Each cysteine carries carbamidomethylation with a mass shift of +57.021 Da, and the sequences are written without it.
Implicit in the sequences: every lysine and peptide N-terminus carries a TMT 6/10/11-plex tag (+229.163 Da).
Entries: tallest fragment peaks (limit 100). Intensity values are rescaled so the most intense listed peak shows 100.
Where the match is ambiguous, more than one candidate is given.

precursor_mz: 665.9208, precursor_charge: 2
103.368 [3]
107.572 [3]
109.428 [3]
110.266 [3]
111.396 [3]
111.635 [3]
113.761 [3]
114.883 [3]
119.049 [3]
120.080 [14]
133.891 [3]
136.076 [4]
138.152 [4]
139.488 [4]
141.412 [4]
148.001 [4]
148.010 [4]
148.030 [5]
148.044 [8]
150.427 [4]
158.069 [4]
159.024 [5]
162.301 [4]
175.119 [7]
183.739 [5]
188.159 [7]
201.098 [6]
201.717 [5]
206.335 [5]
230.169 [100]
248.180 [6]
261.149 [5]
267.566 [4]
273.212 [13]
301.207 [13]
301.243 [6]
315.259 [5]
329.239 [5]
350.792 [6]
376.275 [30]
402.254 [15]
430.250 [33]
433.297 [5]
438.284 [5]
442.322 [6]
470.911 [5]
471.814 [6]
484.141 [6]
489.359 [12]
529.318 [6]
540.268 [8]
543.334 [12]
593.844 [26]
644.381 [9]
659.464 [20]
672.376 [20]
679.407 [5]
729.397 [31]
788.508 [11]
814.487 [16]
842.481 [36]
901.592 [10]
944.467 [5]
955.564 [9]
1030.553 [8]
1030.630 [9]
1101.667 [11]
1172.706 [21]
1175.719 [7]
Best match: AELEGIIK (confident, 99%)
Modifications: only the fixed ones
Molecular formula: C55[13C]8H109N11[15N]2O17
Precursor error: -0.2 ppm
Matched intensity: 57%
Bond coverage: 7 of 7
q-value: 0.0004
Order not fixed by the main ion series: none
Explained peaks: 230.169 [whole tag], 273.212 [a1], 301.207 [b1], 376.275 [y1], 402.254 [a2], 430.250 [b2], 489.359 [y2], 543.334 [b3], 644.381 [a4], 659.464 [y4], 672.376 [b4], 729.397 [b5], 788.508 [y5], 814.487 [a6], 842.481 [b6], 901.592 [y6], 955.564 [b7], 1030.630 [y7]

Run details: The protein sample was treated with trypsin for digestion. The instrument was Orbitrap Fusion Lumos.